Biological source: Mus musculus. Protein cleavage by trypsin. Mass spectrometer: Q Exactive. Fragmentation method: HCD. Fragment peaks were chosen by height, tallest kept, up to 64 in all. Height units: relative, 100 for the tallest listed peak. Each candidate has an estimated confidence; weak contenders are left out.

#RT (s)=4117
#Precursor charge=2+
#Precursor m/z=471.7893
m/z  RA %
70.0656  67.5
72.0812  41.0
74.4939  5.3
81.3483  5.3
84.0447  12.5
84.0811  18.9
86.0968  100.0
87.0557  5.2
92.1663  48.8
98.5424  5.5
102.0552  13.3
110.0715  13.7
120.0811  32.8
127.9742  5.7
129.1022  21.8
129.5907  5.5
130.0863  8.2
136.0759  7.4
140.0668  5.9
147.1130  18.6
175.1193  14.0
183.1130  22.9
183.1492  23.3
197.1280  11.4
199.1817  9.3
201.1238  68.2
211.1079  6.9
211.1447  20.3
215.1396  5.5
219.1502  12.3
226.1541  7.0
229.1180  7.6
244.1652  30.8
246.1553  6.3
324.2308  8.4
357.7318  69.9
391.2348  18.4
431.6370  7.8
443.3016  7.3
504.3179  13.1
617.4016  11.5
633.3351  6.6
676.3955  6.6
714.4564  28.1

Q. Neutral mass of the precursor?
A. 941.564 Da, i.e. (m/z − 1.00728) × 2.

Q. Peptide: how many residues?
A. The peptide has 8 residues.

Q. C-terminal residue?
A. K, lysine.

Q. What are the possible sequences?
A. EVPLIFPK, probability 99%

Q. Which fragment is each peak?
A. imm(L/I) = 86.0968, y6(2+) = 357.7318, a2 = 201.1238, imm(P) = 70.0656, imm(V) = 72.0812, imm(F) = 120.0811, y2 = 244.1652, y6 = 714.4564, internal PL-CO = 183.1492, y1-H2O = 129.1022, internal PL = 211.1447, imm(K-NH3) = 84.0811, y1 = 147.1130, y3 = 391.2348, a1 = 102.0552, y4 = 504.3179, imm(E-H2O) = 84.0447, y5 = 617.4016, internal VP = 197.1280, internal PLI = 324.2308, y1-NH3 = 130.0863, b2 = 229.1180, y2-H2O = 226.1541, b2-H2O = 211.1079

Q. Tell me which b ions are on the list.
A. b2.

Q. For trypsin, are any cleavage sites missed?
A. None were missed.

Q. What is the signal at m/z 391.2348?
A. The peak at m/z 391.2348 is y3: the last 3 residues (FPK), charge 1+.

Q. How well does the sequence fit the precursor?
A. Error +5.8 ppm vs. calculated m/z 471.7866.